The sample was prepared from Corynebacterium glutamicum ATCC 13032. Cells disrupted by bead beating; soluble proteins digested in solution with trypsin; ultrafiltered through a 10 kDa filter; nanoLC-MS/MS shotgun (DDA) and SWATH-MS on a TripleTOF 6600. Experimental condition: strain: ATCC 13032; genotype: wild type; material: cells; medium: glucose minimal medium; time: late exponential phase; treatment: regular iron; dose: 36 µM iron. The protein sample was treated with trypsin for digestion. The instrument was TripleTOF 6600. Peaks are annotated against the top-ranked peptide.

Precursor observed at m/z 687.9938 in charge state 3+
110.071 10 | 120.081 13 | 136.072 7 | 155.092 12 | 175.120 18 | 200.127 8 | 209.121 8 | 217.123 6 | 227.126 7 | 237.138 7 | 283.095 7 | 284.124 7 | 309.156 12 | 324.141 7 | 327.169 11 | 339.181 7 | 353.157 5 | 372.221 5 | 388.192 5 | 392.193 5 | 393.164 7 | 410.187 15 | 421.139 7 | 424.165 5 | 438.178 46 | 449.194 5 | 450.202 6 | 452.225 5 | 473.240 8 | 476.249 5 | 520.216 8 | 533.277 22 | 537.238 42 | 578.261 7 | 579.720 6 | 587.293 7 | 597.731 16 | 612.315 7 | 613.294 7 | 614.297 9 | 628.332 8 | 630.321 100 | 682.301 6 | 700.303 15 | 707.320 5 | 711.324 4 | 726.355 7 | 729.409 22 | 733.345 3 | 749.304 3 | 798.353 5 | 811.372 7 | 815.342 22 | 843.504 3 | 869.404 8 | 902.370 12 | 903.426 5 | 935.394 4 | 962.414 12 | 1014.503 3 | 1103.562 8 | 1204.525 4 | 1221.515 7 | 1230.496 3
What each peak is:
- y1 +R, 175.120
- y4 +ATE, 476.249
- y5 +G, 533.277
- y6 +P, 630.321
- y7 +V, 729.409
- b4, 438.178
- b5 +V, 537.238
- b6 +Y, 700.303
- b7 +D, 815.342
- b8 +F, 962.414
- y3-NH3, 388.192
- y6-H2O, 612.315
- y6-NH3, 613.294
- b4-NH3, 421.139
- b5-NH3, 520.216
- b6-H2O, 682.301
- int HV, 237.138
- int PGAT, 327.169
- imm. H, 110.071
- imm. F, 120.081
Best candidate: NDAHVYDFSGNIVPGATER
Estimated confidence: 99%
Formula: C89H132N26O31; Theoretical neutral mass: 2060.9552 Da; Mass error: +2.1 ppm; Share of listed intensity explained: 56%; Taxon: Corynebacterium glutamicum; Precursor neutral mass: 2060.960 Da